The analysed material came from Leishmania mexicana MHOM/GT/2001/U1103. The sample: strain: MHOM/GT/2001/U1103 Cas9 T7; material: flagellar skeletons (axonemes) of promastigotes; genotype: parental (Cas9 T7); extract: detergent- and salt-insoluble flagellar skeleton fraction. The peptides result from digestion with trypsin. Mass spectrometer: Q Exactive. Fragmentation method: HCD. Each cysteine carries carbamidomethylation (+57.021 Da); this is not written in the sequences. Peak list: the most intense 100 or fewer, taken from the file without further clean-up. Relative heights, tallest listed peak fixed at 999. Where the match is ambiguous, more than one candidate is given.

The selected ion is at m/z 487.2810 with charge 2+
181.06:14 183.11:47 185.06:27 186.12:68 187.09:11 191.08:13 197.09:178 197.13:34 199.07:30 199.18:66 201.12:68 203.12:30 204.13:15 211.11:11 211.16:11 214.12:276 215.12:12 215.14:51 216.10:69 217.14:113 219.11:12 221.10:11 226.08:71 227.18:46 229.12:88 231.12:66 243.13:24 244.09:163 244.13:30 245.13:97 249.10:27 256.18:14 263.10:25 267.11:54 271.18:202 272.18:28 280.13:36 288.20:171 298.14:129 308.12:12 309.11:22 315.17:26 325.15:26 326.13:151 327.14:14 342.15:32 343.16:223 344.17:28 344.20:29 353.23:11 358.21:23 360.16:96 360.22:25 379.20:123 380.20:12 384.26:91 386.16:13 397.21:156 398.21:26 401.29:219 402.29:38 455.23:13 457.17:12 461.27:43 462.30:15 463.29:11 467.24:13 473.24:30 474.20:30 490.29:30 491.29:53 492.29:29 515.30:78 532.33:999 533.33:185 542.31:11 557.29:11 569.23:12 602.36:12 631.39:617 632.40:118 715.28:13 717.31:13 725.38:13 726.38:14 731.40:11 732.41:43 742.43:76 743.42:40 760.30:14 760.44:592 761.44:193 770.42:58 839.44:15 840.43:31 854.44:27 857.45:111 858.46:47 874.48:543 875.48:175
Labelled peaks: y2 +LR at 288.20, y3 +L at 401.29, y4 +M at 532.33, y5 +V at 631.39, y6 +E at 760.44, y7 +N at 874.48, b2 +VN at 214.12, b3 +E at 343.16, y2-NH3 at 271.18, y3-NH3 at 384.26, y4-NH3 at 515.30, y6-H2O at 742.43, y7-NH3 at 857.45, b2-NH3 at 197.09, b3-H2O at 325.15, b3-NH3 at 326.13, a2 at 186.12, a3 at 315.17, int. LL-CO at 199.18, int. EV-CO at 201.12, int. VM-CO at 203.12, int. EV-H2O at 211.11, int. NE-CO at 216.10, int. ML-CO at 217.14, int. NE-H2O at 226.08, int. LL at 227.18, int. EV at 229.12, int. VM at 231.12, int. NE at 244.09, int. ML at 245.13, int. EVM-H2O at 342.15, int. VML at 344.20, int. MLL at 358.21, int. EVM at 360.16, int. EVML at 473.24, int. NEVM at 474.20, b2 isotope at 215.12, y2-NH3 isotope at 272.18, b3-NH3 isotope at 327.14, b3 isotope at 344.17, y3 isotope at 402.29, y4 isotope at 533.33, y5 isotope at 632.40, y6 isotope at 761.44, y7-NH3 isotope at 858.46, y7 isotope at 875.48
Assignment: VNEVMLLR (0.99)
Molecular formula: C42H76N12O12S
Explained intensity: 81%
Bond coverage: 6 of 7
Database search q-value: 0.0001
Protein: Uncharacterized protein (LMXM_14_1430, E9APZ1)
Position in protein: 1609-1616
Species: Leishmania mexicana